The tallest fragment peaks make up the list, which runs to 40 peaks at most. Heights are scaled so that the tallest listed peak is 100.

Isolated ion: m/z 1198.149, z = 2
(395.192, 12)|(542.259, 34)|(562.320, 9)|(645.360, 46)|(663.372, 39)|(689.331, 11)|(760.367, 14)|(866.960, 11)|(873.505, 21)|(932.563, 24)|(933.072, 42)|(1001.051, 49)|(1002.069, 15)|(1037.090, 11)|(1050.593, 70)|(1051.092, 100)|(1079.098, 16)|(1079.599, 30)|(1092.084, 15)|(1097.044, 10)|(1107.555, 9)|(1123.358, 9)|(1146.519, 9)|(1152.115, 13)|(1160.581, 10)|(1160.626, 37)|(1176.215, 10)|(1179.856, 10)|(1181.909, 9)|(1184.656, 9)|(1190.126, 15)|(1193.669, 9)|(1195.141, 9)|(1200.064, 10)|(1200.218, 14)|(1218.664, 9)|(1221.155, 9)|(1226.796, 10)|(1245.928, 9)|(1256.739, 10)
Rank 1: TIAYLTPLPQPNRGLAFFVGYG
P(correct): 90%
Other contenders: n/a
PTMs: none | Chemical formula: C115H171N27O29 | Bonds covered: 10 of 21 | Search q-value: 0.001 | Source protein: Microsomal glutathione S-transferase 1 (Mgst1, Q91VS7) | Position in protein: 118-139 | Species: Mus musculus | Precursor neutral mass: 2394.283 Da | Residues the ladder does not order: T1-L5, P7-L8, P9-L15
Fragment ions:
y4	395.192
y5	542.259
y6	689.331
y7	760.367
y16 2+	866.960
b5	562.320
b6	663.372
b8	873.505
b18 2+	1001.051
b19 2+	1050.593
b20 2+	1079.098
b21 2+	1160.626
b6-H2O	645.360
b21-NH3 2+	1152.115
b19 2+ isotope	1051.092
b20 2+ isotope	1079.599

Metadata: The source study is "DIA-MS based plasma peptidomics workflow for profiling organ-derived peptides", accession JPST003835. The origin of the sample is Mus musculus. Undigested sample; no protease applied. The instrument was timsTOF HT.